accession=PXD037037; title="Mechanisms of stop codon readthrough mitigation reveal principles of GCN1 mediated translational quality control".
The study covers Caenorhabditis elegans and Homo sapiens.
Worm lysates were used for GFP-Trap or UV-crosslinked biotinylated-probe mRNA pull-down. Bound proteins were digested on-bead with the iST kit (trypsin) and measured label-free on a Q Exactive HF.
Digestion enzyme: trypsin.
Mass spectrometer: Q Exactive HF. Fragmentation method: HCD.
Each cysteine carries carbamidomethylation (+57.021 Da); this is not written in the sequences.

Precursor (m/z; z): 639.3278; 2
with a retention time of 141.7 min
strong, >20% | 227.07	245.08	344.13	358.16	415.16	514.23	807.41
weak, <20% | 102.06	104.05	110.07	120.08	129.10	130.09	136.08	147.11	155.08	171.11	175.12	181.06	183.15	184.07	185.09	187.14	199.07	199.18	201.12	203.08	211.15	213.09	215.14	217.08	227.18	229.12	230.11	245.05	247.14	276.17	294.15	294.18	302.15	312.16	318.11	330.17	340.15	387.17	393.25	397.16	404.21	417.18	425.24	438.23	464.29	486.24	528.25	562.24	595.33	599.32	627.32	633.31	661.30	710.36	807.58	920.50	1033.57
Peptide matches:
  EDLLPDMAVFK (0.99)
Calculated mass: 1276.6373 Da | Mass error: +2.9 ppm | Explained intensity: 84%
Peak labels: 102.06 a1 | 104.05 immonium M | 120.08 immonium F | 129.10 y1-H2O | 130.09 y1-NH3 | 147.11 y1 | 171.11 internal-AV | 183.15 internal-LP-CO | 185.09 internal-PD-CO | 199.18 internal-LL-CO | 201.12 internal-DL-CO | 203.08 internal-MA | 211.15 internal-LP | 213.09 internal-PD | 217.08 a2 | 227.07 b2-H2O | 227.18 internal-LL | 229.12 internal-DL | 245.08 b2 | 247.14 internal-VF | 276.17 y2-H2O | 294.18 y2 | 302.15 internal-MAV | 318.11 internal-DMA | 330.17 a3 | 340.15 b3-H2O | 344.13 internal-PDM | 358.16 b3 | 393.25 y3 | 404.21 y7++ | 415.16 internal-PDMA | 417.18 internal-DMAV | 464.29 y4 | 514.23 internal-PDMAV | 595.33 y5 | 661.30 internal-PDMAVF | 710.36 y6 | 807.41 y7 | 920.50 y8 | 1033.57 y9